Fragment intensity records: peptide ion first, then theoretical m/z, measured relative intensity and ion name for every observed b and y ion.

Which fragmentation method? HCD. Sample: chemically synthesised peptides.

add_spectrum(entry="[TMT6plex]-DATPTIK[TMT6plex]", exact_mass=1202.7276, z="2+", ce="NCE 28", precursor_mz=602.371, peaks=[(345.197, 37, "b1"), (376.276, 44, "y1"), (416.234, 33, "b2"), (489.360, 8, "y2"), (517.282, 83, "b3"), (590.407, 5, "y3"), (687.460, 100, "y4"), (715.382, 9, "b5"), (788.508, 21, "y5"), (828.466, 14, "b6"), (859.545, 19, "y6")])

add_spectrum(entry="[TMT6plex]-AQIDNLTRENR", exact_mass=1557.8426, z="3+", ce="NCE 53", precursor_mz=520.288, peaks=[(145.085, 2, "y2(2+)"), (175.119, 55, "y1"), (287.656, 2, "y4(2+)"), (289.162, 47, "y2"), (301.207, 74, "b1"), (338.180, 2, "y5(2+)"), (394.722, 2, "y6(2+)"), (418.204, 15, "y3"), (429.266, 100, "b2"), (451.744, 5, "y7(2+)"), (542.350, 10, "b3"), (657.377, 25, "b4"), (771.420, 8, "b5")])

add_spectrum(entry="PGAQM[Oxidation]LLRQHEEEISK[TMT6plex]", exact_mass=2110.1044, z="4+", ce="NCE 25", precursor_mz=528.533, peaks=[(232.158, 11, "y2(2+)"), (288.700, 6, "y3(2+)"), (376.276, 22, "y1"), (426.552, 11, "b11(3+)"), (463.308, 100, "y2"), (469.566, 33, "b12(3+)"), (512.581, 83, "b13(3+)"), (550.275, 28, "b14(3+)"), (574.803, 11, "b10(2+)"), (576.392, 22, "y3"), (579.286, 11, "b15(3+)"), (639.325, 11, "b11(2+)"), (653.017, 6, "y14(3+)"), (672.024, 22, "y15(3+)"), (703.846, 11, "b12(2+)"), (705.434, 11, "y4"), (768.367, 67, "b13(2+)"), (824.909, 6, "b14(2+)"), (834.477, 6, "y5")])

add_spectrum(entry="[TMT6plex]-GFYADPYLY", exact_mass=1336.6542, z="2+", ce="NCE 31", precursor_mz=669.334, peaks=[(182.081, 5, "y1"), (295.165, 8, "y2"), (434.260, 4, "b2"), (555.281, 1, "y4"), (597.323, 9, "b3"), (668.361, 13, "b4"), (783.387, 100, "b5"), (880.440, 12, "b6"), (1043.504, 41, "b7"), (1156.588, 2, "b8")])

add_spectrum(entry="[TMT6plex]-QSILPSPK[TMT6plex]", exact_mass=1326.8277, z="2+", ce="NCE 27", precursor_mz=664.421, peaks=[(358.229, 32, "b1"), (376.276, 3, "y1"), (445.261, 17, "b2"), (473.328, 34, "y2"), (558.345, 43, "b3"), (560.361, 5, "y3"), (657.413, 100, "y4"), (671.429, 84, "b4"), (768.482, 1, "b5"), (770.497, 25, "y5"), (855.514, 9, "b6"), (883.581, 4, "y6"), (970.613, 12, "y7")])

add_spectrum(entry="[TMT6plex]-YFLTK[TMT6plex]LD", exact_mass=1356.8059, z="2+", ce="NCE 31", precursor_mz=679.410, peaks=[(393.234, 61, "b1"), (540.302, 34, "b2"), (556.349, 67, "b5(2+)"), (604.387, 15, "y3"), (612.891, 100, "b6(2+)"), (653.386, 28, "b3"), (705.434, 33, "y4"), (754.434, 13, "b4"), (818.518, 23, "y5"), (965.587, 36, "y6")])

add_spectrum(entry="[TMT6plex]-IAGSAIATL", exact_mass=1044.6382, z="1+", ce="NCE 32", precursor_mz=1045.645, peaks=[(343.254, 38, "b1"), (414.291, 32, "b2"), (471.313, 14, "b3"), (558.345, 46, "b4"), (629.382, 100, "b5"), (742.466, 86, "b6"), (813.503, 67, "b7"), (914.551, 31, "b8")])

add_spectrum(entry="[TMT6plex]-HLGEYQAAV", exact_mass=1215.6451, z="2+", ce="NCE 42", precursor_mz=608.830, peaks=[(118.086, 10, "y1"), (189.123, 10, "y2"), (333.692, 67, "b4(2+)"), (367.229, 57, "b1"), (415.224, 31, "b5(2+)"), (479.253, 17, "b6(2+)"), (480.313, 32, "b2"), (514.772, 3, "b7(2+)"), (537.335, 25, "b3"), (666.377, 100, "b4"), (829.441, 35, "b5"), (957.499, 7, "b6"), (1028.536, 1, "b7")])

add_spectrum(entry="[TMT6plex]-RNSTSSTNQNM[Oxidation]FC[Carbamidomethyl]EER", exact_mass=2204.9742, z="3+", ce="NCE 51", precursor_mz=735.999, peaks=[(175.119, 100, "y1"), (193.639, 10, "b1(2+)"), (250.661, 6, "b2(2+)"), (294.177, 5, "b3(2+)"), (304.162, 69, "y2"), (344.701, 4, "b4(2+)"), (386.271, 15, "b1"), (388.217, 9, "b5(2+)"), (431.733, 13, "b6(2+)"), (433.204, 17, "y3"), (482.256, 3, "b7(2+)"), (500.314, 6, "b2"), (539.278, 20, "b8(2+)"), (593.235, 26, "y4"), (603.307, 9, "b9(2+)"), (688.394, 4, "b4"), (740.303, 17, "y5"), (775.426, 6, "b5"), (862.458, 4, "b6"), (963.506, 5, "b7"), (1077.549, 12, "b8")])

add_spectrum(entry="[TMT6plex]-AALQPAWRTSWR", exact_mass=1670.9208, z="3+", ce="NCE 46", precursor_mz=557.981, peaks=[(175.119, 44, "y1"), (301.207, 36, "b1"), (361.198, 5, "y2"), (372.244, 100, "b2"), (446.233, 1, "y6(2+)"), (448.230, 7, "y3"), (485.328, 61, "b3"), (530.278, 6, "y8(2+)"), (549.278, 14, "y4"), (562.332, 1, "b8(2+)"), (594.307, 2, "y9(2+)"), (613.387, 32, "b4"), (686.368, 2, "y11(2+)"), (781.477, 3, "b6"), (1059.548, 3, "y8")])

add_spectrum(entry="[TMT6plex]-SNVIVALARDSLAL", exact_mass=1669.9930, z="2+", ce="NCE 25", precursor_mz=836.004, peaks=[(317.202, 11, "b1"), (431.245, 12, "b2"), (530.314, 29, "b3"), (577.366, 12, "b9(2+)"), (634.880, 74, "b10(2+)"), (643.398, 21, "b4"), (678.396, 17, "b11(2+)"), (734.938, 53, "b12(2+)"), (742.466, 27, "b5"), (745.420, 12, "y7"), (770.456, 100, "b13(2+)"), (813.503, 23, "b6"), (926.587, 15, "b7"), (929.541, 19, "y9"), (997.624, 11, "b8"), (1028.610, 18, "y10"), (1141.694, 27, "y11"), (1355.784, 7, "b11")])